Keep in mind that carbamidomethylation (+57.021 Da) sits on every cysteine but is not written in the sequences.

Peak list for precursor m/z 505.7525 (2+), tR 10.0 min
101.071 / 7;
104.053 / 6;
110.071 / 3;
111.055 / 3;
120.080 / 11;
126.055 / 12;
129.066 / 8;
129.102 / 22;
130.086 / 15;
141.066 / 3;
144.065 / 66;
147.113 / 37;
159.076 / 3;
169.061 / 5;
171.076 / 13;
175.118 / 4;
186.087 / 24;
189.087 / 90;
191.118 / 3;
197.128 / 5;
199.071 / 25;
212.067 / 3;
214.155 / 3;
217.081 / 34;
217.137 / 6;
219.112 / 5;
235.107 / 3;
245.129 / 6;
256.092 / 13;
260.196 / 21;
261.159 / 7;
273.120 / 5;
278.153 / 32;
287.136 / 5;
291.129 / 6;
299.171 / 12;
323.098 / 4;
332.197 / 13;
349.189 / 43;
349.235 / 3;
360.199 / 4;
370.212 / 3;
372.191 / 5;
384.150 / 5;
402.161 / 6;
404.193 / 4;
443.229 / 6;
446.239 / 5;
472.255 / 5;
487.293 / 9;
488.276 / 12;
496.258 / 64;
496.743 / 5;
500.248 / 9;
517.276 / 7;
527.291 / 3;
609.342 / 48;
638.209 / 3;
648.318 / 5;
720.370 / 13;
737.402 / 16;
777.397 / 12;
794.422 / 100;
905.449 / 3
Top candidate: DTGQIFAMK (99%)
Molecular formula: C44H71N11O14S
Mass error: +0.2 ppm
Matched intensity: 73%
Bonds covered: 7 of 8
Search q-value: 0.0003
Observed mass: 1009.490 Da
Order not fixed by the main ion series: D1-T2
Assigned peaks:
  147.113 y1
  278.153 y2
  349.189 y3
  496.258 y4
  609.342 y5
  737.402 y6
  794.422 y7
  217.081 b2
  402.161 b4
  129.102 y1-18
  130.086 y1-17
  720.370 y6-17
  777.397 y7-17
  199.071 b2-18
  256.092 b3-18
  384.150 b4-18
  189.087 a2
  496.743 precursor-18^2+
  141.066 int TG-18
  159.076 int TG
  186.087 int GQ
  191.118 int FA-28
  219.112 int FA
  261.159 int IF
  287.136 int TGQ
  299.171 int GQI
  332.197 int IFA
  446.239 int GQIF
  101.071 imm. Q
  104.053 imm. M
  120.080 imm. F

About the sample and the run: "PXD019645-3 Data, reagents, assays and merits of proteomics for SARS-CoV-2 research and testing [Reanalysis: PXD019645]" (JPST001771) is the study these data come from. Cell lysates digested, peptides fractionated into many fractions (possibly stable isotope labelled), analysed by LC-MS/MS on an Orbitrap Fusion Lumos; reanalysed with MaxQuant. Experimental condition: material: cells. The enzyme used for digestion was trypsin. Acquisition instrument: Orbitrap Fusion Lumos.